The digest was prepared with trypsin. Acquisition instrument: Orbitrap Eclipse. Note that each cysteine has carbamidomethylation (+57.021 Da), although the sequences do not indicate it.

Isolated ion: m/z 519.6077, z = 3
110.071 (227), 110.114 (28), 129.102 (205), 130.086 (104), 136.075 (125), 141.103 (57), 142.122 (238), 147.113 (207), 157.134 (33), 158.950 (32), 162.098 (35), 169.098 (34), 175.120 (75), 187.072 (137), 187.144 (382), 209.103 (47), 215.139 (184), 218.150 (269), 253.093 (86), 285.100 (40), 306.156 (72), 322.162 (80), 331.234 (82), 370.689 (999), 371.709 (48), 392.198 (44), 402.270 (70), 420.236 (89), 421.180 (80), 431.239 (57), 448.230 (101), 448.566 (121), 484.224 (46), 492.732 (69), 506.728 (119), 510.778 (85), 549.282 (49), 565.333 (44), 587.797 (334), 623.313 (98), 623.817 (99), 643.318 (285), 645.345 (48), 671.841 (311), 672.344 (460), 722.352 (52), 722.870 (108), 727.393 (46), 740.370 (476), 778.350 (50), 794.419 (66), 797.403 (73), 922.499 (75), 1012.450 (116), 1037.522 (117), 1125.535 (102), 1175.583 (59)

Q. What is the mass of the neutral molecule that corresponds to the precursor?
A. By the relation M = (m/z − 1.00728) × 3, M is 1555.801 Da.

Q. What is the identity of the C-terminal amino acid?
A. Residue: lysine (K).

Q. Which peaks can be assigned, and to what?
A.
* 147.113 = y1 +K
* 218.150 = y2 +A
* 331.234 = y3 +I
* 402.270 = y4 +A
* 565.333 = y5 +Y
* 922.499 = y8 +KND
* 1037.522 = y9 +D
* 587.797 = y10^2+ +H
* 623.313 = y11^2+ +A
* 671.841 = y12^2+ +P
* 448.230 = y12^3+
* 215.139 = b2 +IT
* 129.102 = y1-18
* 130.086 = y1-17
* 187.144 = a2
* 306.156 = int. PAH
* 421.180 = int. PAHD
* 549.282 = int. PAHDK
* 110.071 = imm H
* 136.075 = imm Y
* 448.566 = y12^3+ 13C
* 623.817 = y11^2+ 13C
* 672.344 = y12^2+ 13C

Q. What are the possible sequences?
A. ITPAHDKNDYAIAK
Estimated confidence: 0.99